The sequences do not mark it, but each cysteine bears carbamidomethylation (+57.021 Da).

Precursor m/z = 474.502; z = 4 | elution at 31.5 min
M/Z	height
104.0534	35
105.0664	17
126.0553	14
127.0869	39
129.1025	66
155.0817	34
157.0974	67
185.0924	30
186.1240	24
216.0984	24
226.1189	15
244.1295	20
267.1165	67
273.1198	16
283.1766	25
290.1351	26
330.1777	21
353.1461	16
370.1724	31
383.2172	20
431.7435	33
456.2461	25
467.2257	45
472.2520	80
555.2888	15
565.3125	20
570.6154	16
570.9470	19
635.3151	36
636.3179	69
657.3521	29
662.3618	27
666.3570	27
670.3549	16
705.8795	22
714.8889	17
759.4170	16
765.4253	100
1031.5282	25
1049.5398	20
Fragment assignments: b10^2 at 472.2520, y1-H2O at 129.1025, b5 at 467.2257, b4 at 370.1724, y14-H2O^2 at 657.3521, y14^2 at 666.3570, internal PGK at 283.1766, y11-H2O at 1031.5282, b2 at 216.0984, y15-H2O^2 at 705.8795, y4-H2O at 330.1777, internal PGKPQG at 565.3125, y11 at 1049.5398, y15^2 at 714.8889, b3 at 273.1198, b4-NH3 at 353.1461, y7 at 670.3549, y6-H2O at 555.2888
Proposed peptides:
* SQGPPPPGKPQGPPPQGGSK, strong
Mods: none | Formula: C83H131N25O26 | Monoisotopic mass: 1893.9697 Da | Share of listed intensity explained: 41% | Precursor neutral mass: 1893.979 Da

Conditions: The sample derives from Homo sapiens. Sample details: material: stimulated saliva; extract: LysC and trypsin digest; method: nano-LC C18 reversed phase, Q Exactive HF, top12 DDA HCD. Note that fragmentation was by HCD.